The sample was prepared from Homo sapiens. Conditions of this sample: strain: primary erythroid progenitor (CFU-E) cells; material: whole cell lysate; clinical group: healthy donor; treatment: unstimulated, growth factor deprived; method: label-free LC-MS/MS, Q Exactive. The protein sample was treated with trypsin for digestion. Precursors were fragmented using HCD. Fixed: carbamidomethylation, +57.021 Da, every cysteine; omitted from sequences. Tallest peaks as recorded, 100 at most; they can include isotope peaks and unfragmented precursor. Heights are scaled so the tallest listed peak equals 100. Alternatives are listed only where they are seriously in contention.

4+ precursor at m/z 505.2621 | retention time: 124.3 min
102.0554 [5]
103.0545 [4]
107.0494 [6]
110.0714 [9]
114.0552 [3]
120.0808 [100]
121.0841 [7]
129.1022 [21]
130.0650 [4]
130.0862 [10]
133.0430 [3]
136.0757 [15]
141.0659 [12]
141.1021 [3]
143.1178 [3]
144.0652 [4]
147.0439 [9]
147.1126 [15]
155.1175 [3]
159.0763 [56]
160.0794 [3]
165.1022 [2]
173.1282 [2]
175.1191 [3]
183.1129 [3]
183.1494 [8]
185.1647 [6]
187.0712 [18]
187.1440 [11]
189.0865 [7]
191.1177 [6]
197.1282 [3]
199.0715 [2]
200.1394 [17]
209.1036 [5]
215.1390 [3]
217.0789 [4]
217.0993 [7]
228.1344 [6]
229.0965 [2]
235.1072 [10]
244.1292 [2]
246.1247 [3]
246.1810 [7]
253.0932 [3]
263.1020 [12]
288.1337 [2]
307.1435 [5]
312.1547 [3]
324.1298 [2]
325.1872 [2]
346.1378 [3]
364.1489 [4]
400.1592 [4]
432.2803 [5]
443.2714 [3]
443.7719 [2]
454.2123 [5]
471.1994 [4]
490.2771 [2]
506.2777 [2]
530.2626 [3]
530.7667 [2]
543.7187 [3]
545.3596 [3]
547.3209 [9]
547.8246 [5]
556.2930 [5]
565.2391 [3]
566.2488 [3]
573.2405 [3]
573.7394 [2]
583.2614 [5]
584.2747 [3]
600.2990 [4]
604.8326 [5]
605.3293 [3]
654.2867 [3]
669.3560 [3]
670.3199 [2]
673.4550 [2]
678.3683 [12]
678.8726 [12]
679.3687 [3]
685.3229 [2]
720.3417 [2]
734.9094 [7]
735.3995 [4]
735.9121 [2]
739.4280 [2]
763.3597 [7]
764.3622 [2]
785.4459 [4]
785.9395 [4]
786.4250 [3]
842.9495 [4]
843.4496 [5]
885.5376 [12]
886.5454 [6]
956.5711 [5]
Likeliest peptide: DAFDTLFDHAPDKLSVVK (99%)
Intensity explained: 64% | Bonds covered: 14 of 17 | Order not shown by the fragments: D1-A2, D4-T5, P11-D12
Fragment ions:
immonium H: 110.07
immonium F: 120.08
immonium F+i: 121.08
y(1)-H2O: 129.10
y(1)-NH3: 130.09
y(1): 147.11
a(2): 159.08
a(2)+i: 160.08
y(3)²⁺: 173.13
b(2): 187.07
internal-TL-CO: 187.14
internal-TL-H2O: 197.13
internal-HA: 209.10
internal-TL: 215.14
internal-FD-CO: 235.11
internal-DK: 244.13
y(2): 246.18
internal-DH: 253.09
internal-FD: 263.10
internal-DHA: 324.13
internal-FDT-H2O: 346.14
internal-FDT: 364.15
internal-FDH: 400.16
y(4): 432.28
y(8)²⁺: 443.27
y(8)²⁺+i: 443.77
internal-FDHA: 471.20
y(13)³⁺: 490.28
y(5): 545.36
y(10)²⁺: 547.32
y(10)²⁺+i: 547.82
y(11)²⁺: 604.83
y(11)²⁺+i: 605.33
y(12)-H2O²⁺: 669.36
y(6): 673.46
y(12)²⁺: 678.37
y(12)²⁺+i: 678.87
y(12)²⁺+2i: 679.37
y(13)²⁺: 734.91
y(15)²⁺: 842.95
y(15)²⁺+i: 843.45
y(8): 885.54
y(8)+i: 886.55
y(9): 956.57